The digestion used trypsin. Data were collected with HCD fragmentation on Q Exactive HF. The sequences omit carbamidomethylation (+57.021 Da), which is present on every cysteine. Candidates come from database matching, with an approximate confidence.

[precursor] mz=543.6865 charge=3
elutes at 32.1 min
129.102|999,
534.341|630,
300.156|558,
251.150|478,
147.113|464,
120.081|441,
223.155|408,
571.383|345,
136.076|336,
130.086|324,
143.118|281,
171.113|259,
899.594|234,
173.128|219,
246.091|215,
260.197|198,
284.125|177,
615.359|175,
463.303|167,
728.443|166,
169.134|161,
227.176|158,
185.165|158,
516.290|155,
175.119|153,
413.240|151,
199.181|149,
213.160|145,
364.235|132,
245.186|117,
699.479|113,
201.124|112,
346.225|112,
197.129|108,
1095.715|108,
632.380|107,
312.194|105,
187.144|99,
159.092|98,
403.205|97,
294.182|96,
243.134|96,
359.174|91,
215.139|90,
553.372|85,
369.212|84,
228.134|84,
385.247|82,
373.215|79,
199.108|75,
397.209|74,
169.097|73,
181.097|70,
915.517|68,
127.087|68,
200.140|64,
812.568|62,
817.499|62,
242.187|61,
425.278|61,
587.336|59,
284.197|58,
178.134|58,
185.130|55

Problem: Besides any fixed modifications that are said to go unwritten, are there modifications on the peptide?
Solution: None to report.

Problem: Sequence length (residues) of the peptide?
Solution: 15 residues.

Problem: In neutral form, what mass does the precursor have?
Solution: A neutral mass of 1628.038 Da follows from (m/z − 1.00728) × 3.

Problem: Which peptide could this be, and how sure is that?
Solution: HLLVAPVSLKPTLLK (confidence 99%)

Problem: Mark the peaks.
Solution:
129.102 y1-H2O+
534.341 b5+
251.150 b2+
147.113 y1+
223.155 a2+
571.383 y5+
130.086 y1-NH3+
899.594 y8+
260.197 y2+
463.303 b4+
364.235 b3+
699.479 y6+
346.225 b3-H2O+
1095.715 y10+
312.194 int PTL
187.144 y3++
294.182 int PTL-H2O
553.372 y5-H2O+
812.568 y7+
817.499 b8+
242.187 y2-H2O+
425.278 int PTLL
284.197 int LVA
Further peaks fit a co-eluting peptide: MNILVIGGGGR/2 at m/z 543.81, with y1+ 175.119, b2+ 246.091, b3+ 359.174, y5+ 403.205, y6+ 516.290, y7+ 615.359, y8+ 728.443